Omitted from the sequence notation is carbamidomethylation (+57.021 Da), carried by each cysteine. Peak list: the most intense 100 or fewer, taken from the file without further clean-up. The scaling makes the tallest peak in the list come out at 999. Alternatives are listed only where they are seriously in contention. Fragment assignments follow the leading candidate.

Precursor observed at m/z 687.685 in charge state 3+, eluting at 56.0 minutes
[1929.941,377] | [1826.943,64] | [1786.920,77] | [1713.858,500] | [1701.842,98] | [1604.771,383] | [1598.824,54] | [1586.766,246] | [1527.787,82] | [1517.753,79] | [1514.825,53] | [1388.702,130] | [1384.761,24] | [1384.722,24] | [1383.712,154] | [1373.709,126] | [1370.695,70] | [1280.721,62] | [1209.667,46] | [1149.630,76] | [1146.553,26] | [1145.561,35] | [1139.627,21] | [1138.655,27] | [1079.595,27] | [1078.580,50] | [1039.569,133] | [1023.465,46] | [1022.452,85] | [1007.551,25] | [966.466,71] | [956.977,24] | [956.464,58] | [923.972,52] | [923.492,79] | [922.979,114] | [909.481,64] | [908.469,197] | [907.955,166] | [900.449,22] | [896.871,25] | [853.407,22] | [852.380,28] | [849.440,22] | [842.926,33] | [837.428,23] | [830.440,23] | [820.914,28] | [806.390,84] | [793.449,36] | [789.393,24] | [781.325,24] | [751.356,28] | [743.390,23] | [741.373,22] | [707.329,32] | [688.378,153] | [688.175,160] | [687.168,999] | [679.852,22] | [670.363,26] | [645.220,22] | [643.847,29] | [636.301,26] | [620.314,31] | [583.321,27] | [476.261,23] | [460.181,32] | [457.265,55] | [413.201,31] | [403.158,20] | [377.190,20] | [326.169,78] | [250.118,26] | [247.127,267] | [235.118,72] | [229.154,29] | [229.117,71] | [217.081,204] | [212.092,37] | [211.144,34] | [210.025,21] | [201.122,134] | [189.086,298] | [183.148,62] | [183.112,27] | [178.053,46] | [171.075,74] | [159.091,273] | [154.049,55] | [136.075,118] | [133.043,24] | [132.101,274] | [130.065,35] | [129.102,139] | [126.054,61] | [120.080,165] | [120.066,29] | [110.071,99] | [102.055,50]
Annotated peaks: 132.101 y1 | 247.127 y2 | 457.265 y4 | 1039.569 y9 | 1138.655 y10 | 1209.667 y11 | 1280.721 y12 | 1514.825 y14 | 922.979 y17^2 | 217.081 b2 | 403.158 b3 | 460.181 b4 | 781.325 b7 | 852.380 b8 | 1022.452 b10 | 1517.753 b14 | 1604.771 b15 | 1701.842 b16 | 907.955 b17^2 | 1929.941 b18 | 229.117 y2-H2O | 1826.943 y17-H2O | 1586.766 b15-H2O | 956.464 b18-H2O^2 | 956.977 b18-NH3^2 | 189.086 a2 | 183.112 LS-H2O internal | 183.148 PL-CO internal | 201.122 LS internal | 211.144 PL internal | 235.118 PH internal | 326.169 PLD internal | 377.190 PHAA internal | 413.201 SPLD internal | 476.261 PHAAV internal | 583.321 PRELS internal | 102.055 immonium E | 110.071 immonium H | 159.091 immonium W
Proposed peptide: SEWGSPHAAVPRELSPLDL
Posterior probability: 99%
Lower-ranked matches: none in contention
Formula: C92H141N25O29
Calculated monoisotopic mass: 2060.0327 Da
Backbone bonds with an ion: 13 of 18
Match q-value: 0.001
Protein: Pancreatic polypeptide prohormone (PPY, P01298)
Protein positions: 77-95
Observed mass: 2060.033 Da
Order not fixed by the main ion series: S1-E2, P6-H7, P11-L14

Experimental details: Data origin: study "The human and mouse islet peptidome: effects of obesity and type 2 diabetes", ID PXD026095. Species listed for the study: Homo sapiens and Mus musculus. Digestion protocol: none (no protease). Spectrometer: Q Exactive.